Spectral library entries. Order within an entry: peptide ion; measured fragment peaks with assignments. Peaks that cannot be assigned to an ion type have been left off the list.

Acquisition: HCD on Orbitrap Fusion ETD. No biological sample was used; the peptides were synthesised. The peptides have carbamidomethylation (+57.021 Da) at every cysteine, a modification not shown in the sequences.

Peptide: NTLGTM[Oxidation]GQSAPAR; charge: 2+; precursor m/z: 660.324
175.118;16 [y1]
198.087;18 [b2-H2O]
216.098;36 [b2]
311.170;17 [b3-H2O]
343.209;51 [y3]
414.246;13 [y4]
467.721;14 [y9^2]
487.247;12 [b5]
501.276;22 [y5]
552.778;24 [y11^2]
603.298;11 [y12^2]
651.307;14 [prec-H2O^2]
686.354;40 [y7]
927.463;57 [y10-CH4SO]
934.432;15 [y9]
991.464;100 [y10]
1104.537;23 [y11]
Reliability: 99%

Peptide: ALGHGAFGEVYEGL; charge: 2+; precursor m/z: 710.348
102.055;12 [imm(E)]
110.071;21 [imm(H)]
120.081;25 [imm(F)]
132.102;20 [y1]
136.075;85 [imm(Y)]
157.133;8 [a2]
187.070;7 [int. GE]
189.123;24 [y2]
265.117;15 [int. YE-CO]
293.112;30 [int. YE]
300.154;14 [y3-H2O]
318.166;9 [y3]
350.132;11 [int. YEG]
420.702;6 [b9^2]
470.233;12 [b10^2]
481.229;9 [y4]
507.269;18 [b6]
626.340;9 [a7]
654.334;15 [b7]
812.402;8 [a9]
840.398;70 [b9]
911.469;10 [a10]
939.466;100 [b10]
1084.518;7 [b11-H2O]
1102.530;31 [b11]
1231.566;10 [b12]
1288.595;6 [b13]
Reliability: 99%

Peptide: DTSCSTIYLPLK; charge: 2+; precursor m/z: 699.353
129.102;51 [y1-H2O]
130.085;13 [y1-NH3]
133.042;13 [imm(C(cam))]
136.076;68 [imm(Y)]
147.112;49 [y1]
183.148;32 [int. LP-CO]
189.085;25 [a2]
199.070;14 [b2-H2O]
211.142;31 [int. LP]
217.080;14 [b2]
357.250;100 [y3]
470.329;26 [y4]
633.388;29 [y5]
746.475;12 [y6]
847.513;28 [y7]
934.574;49 [y8]
1094.582;12 [y9]
1181.611;13 [y10]
Reliability: 99%